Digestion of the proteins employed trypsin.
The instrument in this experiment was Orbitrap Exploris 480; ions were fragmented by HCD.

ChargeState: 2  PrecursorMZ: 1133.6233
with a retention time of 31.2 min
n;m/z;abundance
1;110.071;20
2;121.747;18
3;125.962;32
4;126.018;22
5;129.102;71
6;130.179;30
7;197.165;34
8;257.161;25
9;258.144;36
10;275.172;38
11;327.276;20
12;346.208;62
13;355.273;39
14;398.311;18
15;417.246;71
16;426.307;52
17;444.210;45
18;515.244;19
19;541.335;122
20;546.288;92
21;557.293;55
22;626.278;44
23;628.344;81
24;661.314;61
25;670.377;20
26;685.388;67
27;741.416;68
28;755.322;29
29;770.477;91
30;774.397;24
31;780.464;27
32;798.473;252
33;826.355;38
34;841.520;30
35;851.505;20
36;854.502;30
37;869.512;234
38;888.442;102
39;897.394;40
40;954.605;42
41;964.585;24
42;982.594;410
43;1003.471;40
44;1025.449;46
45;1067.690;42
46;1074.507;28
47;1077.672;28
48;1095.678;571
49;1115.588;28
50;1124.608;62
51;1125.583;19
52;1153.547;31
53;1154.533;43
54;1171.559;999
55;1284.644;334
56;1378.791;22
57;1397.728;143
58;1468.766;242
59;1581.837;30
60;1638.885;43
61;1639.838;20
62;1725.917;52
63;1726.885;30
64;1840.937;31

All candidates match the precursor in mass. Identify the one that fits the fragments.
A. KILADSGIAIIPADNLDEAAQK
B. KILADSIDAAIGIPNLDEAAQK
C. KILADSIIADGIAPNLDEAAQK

A, KILADSGIAIIPADNLDEAAQK.

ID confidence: 99%
Fragment annotation: y1-H2O at 129.102, y2-H2O at 257.161, y2-NH3 at 258.144, y2 at 275.172, a3 at 327.276, y3 at 346.208, b3 at 355.273, a4 at 398.311, y4 at 417.246, b4 at 426.307, b5 at 541.335, y5 at 546.288, internal PADNLD at 626.278, y6 at 661.314, b7 at 685.388, a8 at 770.477, y7 at 774.397, b8-H2O at 780.464, b8 at 798.473, a9 at 841.520, b9-H2O at 851.505, b9 at 869.512, y8 at 888.442, a10 at 954.605, b10-H2O at 964.585, b10 at 982.594, y9 at 1003.471, a11 at 1067.690, y10 at 1074.507, b11-H2O at 1077.672, b11 at 1095.678, parent-H2O^2 at 1124.608, y11-H2O at 1153.547, y11-NH3 at 1154.533, y11 at 1171.559, y12 at 1284.644, b14 at 1378.791, y13 at 1397.728, y14 at 1468.766, y15 at 1581.837, y16 at 1638.885, y17 at 1725.917, y18 at 1840.937